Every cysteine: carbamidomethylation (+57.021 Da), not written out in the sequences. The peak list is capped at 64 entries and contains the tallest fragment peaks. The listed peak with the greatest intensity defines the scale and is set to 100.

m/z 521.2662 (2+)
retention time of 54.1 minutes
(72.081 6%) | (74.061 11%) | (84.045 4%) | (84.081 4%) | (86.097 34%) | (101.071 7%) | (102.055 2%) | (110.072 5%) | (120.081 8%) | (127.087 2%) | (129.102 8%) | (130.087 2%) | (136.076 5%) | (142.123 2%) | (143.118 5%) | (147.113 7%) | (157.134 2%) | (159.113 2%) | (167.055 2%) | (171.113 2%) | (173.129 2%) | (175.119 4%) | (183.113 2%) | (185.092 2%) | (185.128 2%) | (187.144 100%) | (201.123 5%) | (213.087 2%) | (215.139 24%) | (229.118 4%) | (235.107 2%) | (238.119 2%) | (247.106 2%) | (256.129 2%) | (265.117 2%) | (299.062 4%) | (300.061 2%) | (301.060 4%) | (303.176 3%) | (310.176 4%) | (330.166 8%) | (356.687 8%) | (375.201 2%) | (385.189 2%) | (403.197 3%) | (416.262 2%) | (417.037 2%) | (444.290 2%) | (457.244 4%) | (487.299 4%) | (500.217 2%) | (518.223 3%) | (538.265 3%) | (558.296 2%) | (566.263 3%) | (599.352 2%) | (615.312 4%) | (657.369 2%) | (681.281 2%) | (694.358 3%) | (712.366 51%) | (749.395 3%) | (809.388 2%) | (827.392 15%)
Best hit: TLDPGTFYK - 50% or TIDPGTFYK - 50%
Measured neutral mass: 1040.518 Da
Assignments for the leading candidate: a2 at 187.144, y6 at 712.366, immonium L/I at 86.097, b2 at 215.139, y7 at 827.392, a1 at 74.061, b3 at 330.166, y1-H2O at 129.102, y6(2+) at 356.687, immonium F at 120.081, y1 at 147.113, immonium Y at 136.076, int LD-CO at 201.123, y2 at 310.176, y5 at 615.312, int LD at 229.118, y3 at 457.244, immonium K-NH3 at 84.081, int PGTF at 403.197, y6-H2O at 694.358, int PGTFY at 566.263, int PGT at 256.129, int DP-CO at 185.092, y1-NH3 at 130.087, int DP at 213.087, y7-H2O at 809.388, int PGT-H2O at 238.119, y4 at 558.296

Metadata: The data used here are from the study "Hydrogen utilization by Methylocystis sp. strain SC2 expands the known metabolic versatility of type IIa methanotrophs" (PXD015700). The sample originates from Methylocystis hydrogenophila. Conditions of this sample: strain: SC2; material: cells. Digestion protease: trypsin. Recorded on Q Exactive.